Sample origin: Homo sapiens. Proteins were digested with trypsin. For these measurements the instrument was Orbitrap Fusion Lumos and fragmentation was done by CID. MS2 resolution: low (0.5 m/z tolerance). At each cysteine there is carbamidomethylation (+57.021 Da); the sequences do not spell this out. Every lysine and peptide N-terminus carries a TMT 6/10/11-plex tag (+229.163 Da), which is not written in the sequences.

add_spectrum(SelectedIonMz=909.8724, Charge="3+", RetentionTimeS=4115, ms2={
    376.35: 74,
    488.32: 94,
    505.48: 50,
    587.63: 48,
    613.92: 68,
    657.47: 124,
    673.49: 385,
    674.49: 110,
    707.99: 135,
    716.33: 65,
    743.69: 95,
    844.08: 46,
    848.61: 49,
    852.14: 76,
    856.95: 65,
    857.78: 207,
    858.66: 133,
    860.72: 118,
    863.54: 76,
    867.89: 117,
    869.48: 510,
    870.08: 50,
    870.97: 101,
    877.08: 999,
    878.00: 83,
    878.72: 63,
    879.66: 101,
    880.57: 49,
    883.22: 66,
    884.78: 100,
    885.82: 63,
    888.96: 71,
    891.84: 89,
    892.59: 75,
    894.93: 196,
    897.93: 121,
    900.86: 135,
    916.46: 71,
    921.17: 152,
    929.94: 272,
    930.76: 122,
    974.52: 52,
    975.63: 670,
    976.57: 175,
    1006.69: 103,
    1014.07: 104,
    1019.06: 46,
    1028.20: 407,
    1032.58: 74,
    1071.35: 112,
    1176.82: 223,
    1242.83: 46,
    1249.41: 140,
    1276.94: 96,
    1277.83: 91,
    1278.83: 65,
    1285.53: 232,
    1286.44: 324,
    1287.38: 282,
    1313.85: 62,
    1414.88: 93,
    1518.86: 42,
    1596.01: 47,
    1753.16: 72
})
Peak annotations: 376.35 is y1, 505.48 is y2, 673.49 is y4, 869.48 is y6, 613.92 is y7²⁺, 743.69 is y10²⁺, 848.61 is y12²⁺, 1753.16 is y13, 877.08 is y13²⁺, 1006.69 is y16²⁺, 1071.35 is y17²⁺, 587.63 is b1, 860.72 is b4, 975.63 is b5, 1032.58 is b6, 1242.83 is b8, 929.94 is b12²⁺, 1028.20 is b14²⁺, 1176.82 is b17²⁺, 921.17 is b12-H2O²⁺, 488.32 is b5²⁺ or y2-NH3, 657.47 is b9²⁺ or y8²⁺, 707.99 is b10²⁺ or y9²⁺, 1414.88 is y9 or b10, 674.49 is y4 M+1, 976.57 is b5 M+1
Possible sequences: {"KEGSDGPLATSKPVPAEK": "firm, 99%"}
Chemical formula: C110[13C]16H211N25[15N]4O36
Mass error: -1.3 ppm
Cleavages seen: 11 of 17
Protein match: Signal recognition particle receptor subunit alpha (SRPRA, P08240)
Organism: Homo sapiens
Stretches of unproven order: G3-S4, P7-L8, A9-S11, P13-V14, P15-A16